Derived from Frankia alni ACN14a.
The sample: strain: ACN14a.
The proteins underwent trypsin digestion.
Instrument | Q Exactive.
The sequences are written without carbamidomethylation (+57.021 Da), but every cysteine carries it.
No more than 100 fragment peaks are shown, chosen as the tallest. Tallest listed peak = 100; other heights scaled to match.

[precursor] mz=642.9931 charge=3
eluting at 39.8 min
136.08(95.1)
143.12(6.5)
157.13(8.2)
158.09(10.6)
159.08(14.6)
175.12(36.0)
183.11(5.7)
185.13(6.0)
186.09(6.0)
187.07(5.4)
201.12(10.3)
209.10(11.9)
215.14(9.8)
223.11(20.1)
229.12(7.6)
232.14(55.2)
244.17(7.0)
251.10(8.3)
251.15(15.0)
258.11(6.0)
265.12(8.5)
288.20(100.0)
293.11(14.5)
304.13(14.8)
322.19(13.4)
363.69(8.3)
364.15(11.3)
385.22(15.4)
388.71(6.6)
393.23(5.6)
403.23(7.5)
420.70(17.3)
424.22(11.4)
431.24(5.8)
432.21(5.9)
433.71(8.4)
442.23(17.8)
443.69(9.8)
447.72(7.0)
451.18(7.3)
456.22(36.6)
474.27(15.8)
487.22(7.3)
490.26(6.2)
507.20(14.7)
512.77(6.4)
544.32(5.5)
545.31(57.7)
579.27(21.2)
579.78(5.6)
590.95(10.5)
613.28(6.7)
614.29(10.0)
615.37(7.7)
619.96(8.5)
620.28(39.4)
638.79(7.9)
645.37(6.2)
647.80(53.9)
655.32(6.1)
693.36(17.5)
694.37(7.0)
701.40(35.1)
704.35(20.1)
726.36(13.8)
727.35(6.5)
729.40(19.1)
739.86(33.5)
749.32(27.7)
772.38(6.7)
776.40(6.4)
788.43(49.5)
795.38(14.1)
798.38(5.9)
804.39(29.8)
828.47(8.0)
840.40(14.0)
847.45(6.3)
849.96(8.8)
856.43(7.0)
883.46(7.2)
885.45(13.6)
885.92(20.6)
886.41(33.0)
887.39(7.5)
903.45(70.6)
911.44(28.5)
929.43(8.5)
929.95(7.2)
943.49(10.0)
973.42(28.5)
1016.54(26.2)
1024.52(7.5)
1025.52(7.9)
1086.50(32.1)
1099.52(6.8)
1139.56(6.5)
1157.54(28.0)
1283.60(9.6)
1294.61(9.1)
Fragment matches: y1 +R = 175.12; y2 +L = 288.20; y3 +D = 403.23; y4 +A = 474.27; y5 +A = 545.31; y7 +GV = 701.40; y8 +S = 788.43; y9 +D = 903.45; y10 +L = 1016.54; b2 +LD = 229.12; b3 +R = 385.22; b6 +PPM(+15.99) = 726.36; b6^2+ = 363.69; b7 +N = 840.40; b7^2+ = 420.70; b8 +A = 911.44; b8^2+ = 456.22; b9 +L = 1024.52; b9^2+ = 512.77; b10 +D = 1139.56; b12 +SG = 1283.60; b14^2+ +VA = 727.35; y1-NH3 = 158.09; y9-H2O = 885.45; b8-NH3^2+ = 447.72; a2 = 201.12; int. AAD = 258.11; b9 iso1 = 1025.52
Proposed peptides: {"LDRPPM(+15.99)NALDSGVAADLR": "99%"}
Mods: oxidation on M6
Formula: C80H135N25O28S
Monoisotopic mass: 1925.9629 Da
Precursor error: -2.8 ppm
Cleavages seen: 14 of 17
Source protein: enoyl-CoA hydratase (echA, Q0RDG2)
Precursor neutral mass: 1925.957 Da
Probably co-isolated: ASYEALHALSHELCDGR [z=3] - b2 = 159.08; y2 = 232.14; b4 = 451.18; y4 = 507.20; y5 = 620.28; y6 = 749.32; y8 = 973.42; y9 = 1086.50; y10 = 1157.54